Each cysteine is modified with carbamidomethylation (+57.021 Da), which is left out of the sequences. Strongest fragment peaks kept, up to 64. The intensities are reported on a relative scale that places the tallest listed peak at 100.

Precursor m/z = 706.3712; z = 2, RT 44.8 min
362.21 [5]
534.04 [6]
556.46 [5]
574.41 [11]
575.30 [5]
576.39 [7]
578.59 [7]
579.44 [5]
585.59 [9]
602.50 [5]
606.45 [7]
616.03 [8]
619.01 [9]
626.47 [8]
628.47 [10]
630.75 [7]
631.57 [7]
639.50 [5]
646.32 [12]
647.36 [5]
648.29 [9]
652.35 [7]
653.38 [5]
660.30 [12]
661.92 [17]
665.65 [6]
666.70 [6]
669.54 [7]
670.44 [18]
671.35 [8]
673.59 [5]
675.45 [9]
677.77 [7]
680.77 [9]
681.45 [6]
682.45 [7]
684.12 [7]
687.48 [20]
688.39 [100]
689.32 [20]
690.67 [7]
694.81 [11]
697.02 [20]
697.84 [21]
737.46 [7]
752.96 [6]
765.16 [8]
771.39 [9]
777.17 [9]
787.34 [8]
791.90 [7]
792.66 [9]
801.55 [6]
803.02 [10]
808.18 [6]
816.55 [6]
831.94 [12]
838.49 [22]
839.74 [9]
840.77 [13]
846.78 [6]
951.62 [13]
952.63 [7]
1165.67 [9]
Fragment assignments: 737.46 -> y5, 838.49 -> y6 +T, 951.62 -> y7 +L, 1165.67 -> y9 +DV, 362.21 -> b3 +FVD, 574.41 -> b5 +VL, 675.45 -> b6 +T, 606.45 -> y4-NH3, 556.46 -> b5-H2O, 771.39 -> b7-H2O, 575.30 -> b5 M+1, 952.63 -> y7 M+1
What it could be:
#1 FVDVLTNWYVR - secure, 99%
Chemical formula: C68H98N16O17
Precursor mass error: -1.2 ppm
Bonds covered: 5 of 10
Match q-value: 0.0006
Protein match: Isoleucine--tRNA ligase, cytoplasmic (IARS1, A0A5F5PJ23)
Organism: Equus caballus
Residues the ladder does not order: F1-V2, N7-R11

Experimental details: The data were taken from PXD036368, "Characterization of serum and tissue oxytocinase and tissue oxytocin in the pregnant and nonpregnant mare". The sample was sourced from Equus caballus. Digestion of the proteins employed trypsin. What were the spectra measured on? Orbitrap Fusion. Low-resolution MS/MS; allow 0.5 m/z on fragment masses.